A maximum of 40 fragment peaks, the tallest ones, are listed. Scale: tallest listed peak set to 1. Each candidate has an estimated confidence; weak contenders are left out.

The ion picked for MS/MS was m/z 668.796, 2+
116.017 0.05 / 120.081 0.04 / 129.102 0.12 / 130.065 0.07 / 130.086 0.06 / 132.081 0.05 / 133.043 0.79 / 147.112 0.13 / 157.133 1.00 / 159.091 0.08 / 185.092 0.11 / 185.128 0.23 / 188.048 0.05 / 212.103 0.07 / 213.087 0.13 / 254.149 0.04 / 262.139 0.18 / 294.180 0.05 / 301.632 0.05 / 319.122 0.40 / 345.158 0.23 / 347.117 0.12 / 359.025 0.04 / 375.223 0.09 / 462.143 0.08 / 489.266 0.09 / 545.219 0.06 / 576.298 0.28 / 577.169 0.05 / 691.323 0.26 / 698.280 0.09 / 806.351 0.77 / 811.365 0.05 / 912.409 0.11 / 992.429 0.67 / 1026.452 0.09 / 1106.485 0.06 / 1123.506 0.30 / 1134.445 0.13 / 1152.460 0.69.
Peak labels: y1 +K = 147.112; y2 +D = 262.139; y3 +L = 375.223; y4 +N = 489.266; y5 +S = 576.298; y6 +D = 691.323; y7 +D = 806.351; y8 +W = 992.429; y9 +C[Carbamidomethyl] = 1152.460; b2 +AI = 185.128; b3 +C[Carbamidomethyl] = 345.158; y1-H2O = 129.102; y1-NH3 = 130.086; y9-H2O = 1134.445; a2 = 157.133; internal C[Carbamidomethyl]W-CO = 319.122; internal C[Carbamidomethyl]W = 347.117; internal C[Carbamidomethyl]WD = 462.143; internal C[Carbamidomethyl]WDD = 577.169; C(cam) immonium = 133.043; W immonium = 159.091
Candidate sequences:
* AIC[Carbamidomethyl]WDDSNLDK (confident, 99%)
PTMs: carbamidomethylation on C3
Chemical formula: C56H85N15O21S
Share of listed intensity explained: 81%
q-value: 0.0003
Observed mass: 1335.577 Da
Residues the ladder does not order: A1-I2

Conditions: The peptides come from proteins digested with trypsin. Data acquired on Q Exactive HF-X. Charge deconvolution was applied to those fragments whose charge was readable.